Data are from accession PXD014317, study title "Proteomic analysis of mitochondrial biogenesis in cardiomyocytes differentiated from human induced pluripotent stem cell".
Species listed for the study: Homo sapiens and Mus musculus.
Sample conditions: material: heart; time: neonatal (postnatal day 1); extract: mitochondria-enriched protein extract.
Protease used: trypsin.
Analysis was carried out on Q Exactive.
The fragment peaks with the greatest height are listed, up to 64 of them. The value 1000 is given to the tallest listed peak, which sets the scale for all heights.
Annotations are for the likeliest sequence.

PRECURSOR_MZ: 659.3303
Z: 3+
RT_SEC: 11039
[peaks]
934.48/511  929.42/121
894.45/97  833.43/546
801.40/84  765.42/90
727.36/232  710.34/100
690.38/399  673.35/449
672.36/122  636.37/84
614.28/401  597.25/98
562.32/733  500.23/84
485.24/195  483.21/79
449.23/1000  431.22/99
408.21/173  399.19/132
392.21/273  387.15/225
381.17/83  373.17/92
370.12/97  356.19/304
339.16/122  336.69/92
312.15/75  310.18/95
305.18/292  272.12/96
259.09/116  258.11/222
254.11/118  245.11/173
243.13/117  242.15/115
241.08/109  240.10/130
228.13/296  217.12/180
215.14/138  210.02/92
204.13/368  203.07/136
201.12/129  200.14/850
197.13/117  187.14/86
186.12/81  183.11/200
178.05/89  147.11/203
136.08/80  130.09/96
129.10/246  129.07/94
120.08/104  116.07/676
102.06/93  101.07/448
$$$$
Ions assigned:
147.11  y1
204.13  y2
833.43  y8
934.48  y9
228.13  b2
356.19  b3
485.24  b4
614.28  b5
727.36  b6
929.42  b8
129.10  y1-H2O
130.09  y1-NH3
186.12  y2-H2O
408.21  y8-H2O++
339.16  b3-NH3
597.25  b5-NH3
710.34  b6-NH3
200.14  a2
387.15  QEE internal
500.23  LQEE internal
101.07  immonium Q
102.06  immonium E
Candidate: NLQEEISDLTDQVSLSGK
Confidence: 0.99
Chemical formula: C82H138N22O34
Calculated monoisotopic mass: 1974.9746 Da
Precursor error: -2.8 ppm
Explained intensity: 43%
Backbone bonds with an ion: 10 of 17
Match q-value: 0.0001
Neutral mass: 1974.969 Da
Order not shown by the fragments: N1-L2, S7-D8, D11-S16